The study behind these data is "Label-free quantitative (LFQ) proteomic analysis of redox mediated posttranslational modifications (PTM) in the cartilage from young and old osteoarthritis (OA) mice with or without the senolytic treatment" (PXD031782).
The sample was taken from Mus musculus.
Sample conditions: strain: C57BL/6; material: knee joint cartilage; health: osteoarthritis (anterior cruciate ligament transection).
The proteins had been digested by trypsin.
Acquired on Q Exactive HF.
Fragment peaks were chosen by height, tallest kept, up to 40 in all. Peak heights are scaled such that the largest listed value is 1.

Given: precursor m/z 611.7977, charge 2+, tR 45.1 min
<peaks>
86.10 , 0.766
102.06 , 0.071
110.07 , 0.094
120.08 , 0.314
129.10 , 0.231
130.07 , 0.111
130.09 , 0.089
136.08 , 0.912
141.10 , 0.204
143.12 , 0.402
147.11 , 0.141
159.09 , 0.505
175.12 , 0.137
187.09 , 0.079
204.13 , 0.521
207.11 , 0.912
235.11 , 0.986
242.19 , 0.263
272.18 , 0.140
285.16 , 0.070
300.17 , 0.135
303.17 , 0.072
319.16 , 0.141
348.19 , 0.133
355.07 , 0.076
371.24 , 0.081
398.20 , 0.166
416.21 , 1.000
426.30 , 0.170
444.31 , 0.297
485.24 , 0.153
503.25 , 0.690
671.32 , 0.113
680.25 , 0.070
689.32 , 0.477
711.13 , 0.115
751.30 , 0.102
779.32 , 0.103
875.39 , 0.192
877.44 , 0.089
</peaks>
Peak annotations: 147.11 y1 +K, 204.13 y2 +G, 319.16 y3 +D, 416.21 y4 +P, 503.25 y5 +S, 689.32 y6 +W, 235.11 b2 +YA, 348.19 b3 +L, 129.10 y1-H2O, 130.09 y1-NH3, 398.20 y4-H2O, 485.24 y5-H2O, 671.32 y6-H2O, 207.11 a2, 272.18 LW-CO internal, 300.17 LW internal, 86.10 imm(L/I), 136.08 imm(Y), 159.09 imm(W)
Hits:
#1 YALWWSPDGK (0.99)
Modifications: none; Chemical formula: C60H79N13O15; Precursor error: -0.8 ppm; Backbone bonds with an ion: 8 of 9; Protein match: Prolyl endopeptidase FAP (Fap, P97321); Protein positions: 210-219; Precursor neutral mass: 1221.581 Da; Order not shown by the fragments: Y1-A2